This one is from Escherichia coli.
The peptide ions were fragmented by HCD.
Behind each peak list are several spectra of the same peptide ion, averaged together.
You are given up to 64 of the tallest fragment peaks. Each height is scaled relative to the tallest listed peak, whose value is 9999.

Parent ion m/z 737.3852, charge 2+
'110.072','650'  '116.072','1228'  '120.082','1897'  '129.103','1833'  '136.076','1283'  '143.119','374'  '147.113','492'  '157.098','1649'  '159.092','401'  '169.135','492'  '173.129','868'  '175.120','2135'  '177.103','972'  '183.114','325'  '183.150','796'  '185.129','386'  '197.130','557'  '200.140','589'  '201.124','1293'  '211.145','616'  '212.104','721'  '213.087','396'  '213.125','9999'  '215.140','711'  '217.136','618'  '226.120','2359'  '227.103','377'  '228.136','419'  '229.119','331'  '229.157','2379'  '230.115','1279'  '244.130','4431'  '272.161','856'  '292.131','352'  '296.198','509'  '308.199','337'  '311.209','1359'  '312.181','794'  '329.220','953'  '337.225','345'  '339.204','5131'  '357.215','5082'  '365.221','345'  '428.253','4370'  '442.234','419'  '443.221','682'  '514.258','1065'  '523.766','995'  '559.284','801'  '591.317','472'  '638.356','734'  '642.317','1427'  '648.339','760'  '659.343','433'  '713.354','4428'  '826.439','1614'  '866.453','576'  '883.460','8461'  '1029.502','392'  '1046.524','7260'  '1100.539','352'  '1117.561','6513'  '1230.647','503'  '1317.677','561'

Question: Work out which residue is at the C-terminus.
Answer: R, arginine.

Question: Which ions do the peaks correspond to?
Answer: 175.12 is y1 +R; 312.18 is y2 +H; 443.22 is y3 +M; 514.26 is y4 +A; 642.32 is y5 +Q; 713.35 is y6 +A; 826.44 is y7 +I; 883.46 is y8 +G; 442.23 is y8(2+); 1046.52 is y9 +Y; 523.77 is y9(2+); 1117.56 is y10 +A; 559.28 is y10(2+); 1230.65 is y11 +I; 1317.68 is y12 +S; 659.34 is y12(2+); 157.10 is b1 +[+43.0058]-L; 244.13 is b2 +S; 357.22 is b3 +I; 428.25 is b4 +A; 591.32 is b5 +Y; 648.34 is b6 +G; 1029.50 is y9-NH3; 1100.54 is y10-NH3; 226.12 is b2-H2O; 339.20 is b3-H2O; 129.10 is a1; 329.22 is a3; 173.13 is int. SI-CO; 183.11 is int. SI-H2O; 185.13 is int. IA; 201.12 is int. SI; 272.16 is int. SIA; 292.13 is int. AYG; 110.07 is imm H; 136.08 is imm Y

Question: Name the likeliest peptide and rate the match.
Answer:
#1 [+43.0058]-LSIAYGIAQAMHR [firm]

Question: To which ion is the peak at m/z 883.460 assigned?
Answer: Identity of m/z 883.460: y8 - the last 8 residues (GIAQAMHR), charge 1+.

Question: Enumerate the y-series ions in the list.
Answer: y1, y2, y3, y4, y5, y6, y7, y8, y9, y10, y11 and y12.

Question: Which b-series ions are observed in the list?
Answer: b1, b2, b3, b4, b5 and b6.

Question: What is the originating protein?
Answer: Enoyl-[acyl-carrier-protein] reductase [NADH] FabI (fabI, P0AEK4), residues 18 to 30.